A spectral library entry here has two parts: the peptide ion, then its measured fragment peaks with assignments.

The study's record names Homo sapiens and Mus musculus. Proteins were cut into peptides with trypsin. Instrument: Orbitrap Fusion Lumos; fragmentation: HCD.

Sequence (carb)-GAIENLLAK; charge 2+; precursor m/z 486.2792
144.077	4	a2
147.113	7	y1
157.133	7	int AI-CO
172.072	13	b2
178.279	9	?
185.128	2	int AI
200.139	3	y2-H2O
215.139	5	int IE-CO
218.150	17	y2
228.134	2	int NL
242.150	2	?
243.134	6	int IE
244.093	4	int EN
257.161	10	a3
285.156	10	b3
311.172	2	?
331.234	11	y3
339.167	4	int IEN-H2O
341.218	2	int NLL
357.177	15	int IEN
400.748	8	y7++
414.198	2	b4
442.266	2	?
444.318	5	y4
452.250	3	?
470.261	7	int IENL
524.272	2	?
528.241	2	b5
541.297	4	?
558.361	25	y5
583.345	2	?
641.325	6	b6
669.392	11	y6-H2O
670.383	4	y6-NH3
687.403	100	y6
698.371	2	?
800.487	33	y7
871.523	4	y8
895.445	2	?
951.984	2	?
ID confidence: highly likely

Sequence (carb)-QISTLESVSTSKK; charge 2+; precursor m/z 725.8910
144.077	23	a1
172.072	100	b1
214.155	7	?
240.134	14	?
285.156	40	b2
337.151	7	?
354.178	9	b3-H2O
355.161	6	b3-NH3
362.240	8	y3
372.187	7	b3
372.209	8	?
437.215	13	?
438.199	9	?
455.225	19	b4-H2O
463.288	8	y4
550.320	21	y5
568.309	11	b5-H2O
583.817	10	y11++
584.319	14	y11++ iso1
640.359	10	y12++
640.860	14	y12++ iso1
649.388	9	y6
695.383	9	?
695.881	26	?
704.388	8	?
704.889	16	?
708.381	6	?
717.380	19	precursor-NH3++
717.879	31	precursor-NH3++ iso1
736.420	35	y7
865.462	54	y8
978.546	37	y9
1079.593	38	y10
1080.596	40	y10 iso1
1113.579	5	?
1149.617	6	?
1166.625	75	y11
1167.628	93	y11 iso1
1279.708	34	y12
1280.711	52	y12 iso1
ID confidence: highly likely